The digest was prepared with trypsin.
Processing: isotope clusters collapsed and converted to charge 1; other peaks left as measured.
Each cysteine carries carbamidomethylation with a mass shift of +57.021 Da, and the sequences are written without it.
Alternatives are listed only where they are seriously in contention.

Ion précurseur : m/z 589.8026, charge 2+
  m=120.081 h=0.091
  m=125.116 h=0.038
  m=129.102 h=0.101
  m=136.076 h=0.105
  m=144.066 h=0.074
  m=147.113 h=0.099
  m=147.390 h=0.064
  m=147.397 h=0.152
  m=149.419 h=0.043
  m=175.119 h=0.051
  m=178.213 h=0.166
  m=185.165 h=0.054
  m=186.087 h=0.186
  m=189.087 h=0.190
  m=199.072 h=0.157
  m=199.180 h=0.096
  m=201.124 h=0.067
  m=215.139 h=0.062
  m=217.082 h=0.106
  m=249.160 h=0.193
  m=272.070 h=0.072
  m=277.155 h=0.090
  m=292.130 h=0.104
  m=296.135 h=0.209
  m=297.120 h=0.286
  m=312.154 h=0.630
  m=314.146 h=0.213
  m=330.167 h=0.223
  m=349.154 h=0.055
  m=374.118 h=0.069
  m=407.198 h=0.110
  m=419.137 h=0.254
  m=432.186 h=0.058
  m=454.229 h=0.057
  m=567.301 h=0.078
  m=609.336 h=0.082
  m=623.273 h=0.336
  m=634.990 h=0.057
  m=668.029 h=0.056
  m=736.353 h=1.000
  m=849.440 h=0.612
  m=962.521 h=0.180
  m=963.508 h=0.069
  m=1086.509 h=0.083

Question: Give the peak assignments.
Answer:
- y1, 147.113
- y3, 407.198
- y5, 623.273
- y6, 736.353
- y7, 849.440
- y8, 962.521
- b2, 217.082
- b3, 330.167
- y1-H2O, 129.102
- b2-H2O, 199.072
- b3-H2O, 312.154
- a2, 189.087
- LS internal, 201.124
- TL internal, 215.139

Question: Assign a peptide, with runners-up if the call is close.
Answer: DTLILSEMEK
Certainty: very high

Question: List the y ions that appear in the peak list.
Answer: y1, y3, y5, y6, y7 and y8.

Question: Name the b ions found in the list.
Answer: b2 and b3.

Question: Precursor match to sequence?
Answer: The m/z calculates to 589.8023, so the error is +0.5 ppm.

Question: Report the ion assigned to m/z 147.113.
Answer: Peak at m/z 147.113, assigned y1: the last residue (K), charge 1+.